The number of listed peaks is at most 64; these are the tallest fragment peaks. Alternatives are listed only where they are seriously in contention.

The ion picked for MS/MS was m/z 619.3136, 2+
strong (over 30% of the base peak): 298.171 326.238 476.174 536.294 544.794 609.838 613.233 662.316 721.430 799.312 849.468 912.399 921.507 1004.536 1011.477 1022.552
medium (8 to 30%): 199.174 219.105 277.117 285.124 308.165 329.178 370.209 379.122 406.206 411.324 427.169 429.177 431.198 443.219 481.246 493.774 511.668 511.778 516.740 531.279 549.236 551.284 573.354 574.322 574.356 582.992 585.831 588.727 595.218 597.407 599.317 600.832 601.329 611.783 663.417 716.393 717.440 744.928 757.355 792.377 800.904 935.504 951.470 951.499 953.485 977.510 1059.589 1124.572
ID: LLVLWHPEAC[+57.0215]
ID confidence: high, 99%
Mods: carbamidomethylation on C10; Formula: C58H88N14O14S; Monoisotopic mass: 1236.6325 Da; Explained intensity: 34%; Bonds covered: 8 of 9; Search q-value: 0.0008; Precursor neutral mass: 1236.613 Da
Fragment annotation:
379.122  y3+
476.174  y4+
613.233  y5+
799.312  y6+
912.399  y7+
1011.477  y8+
1124.572  y9+
326.238  b3+
1059.589  b9+
595.218  y5-H2O+
536.294  internal-VLWH

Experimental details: The proteins underwent trypsin digestion.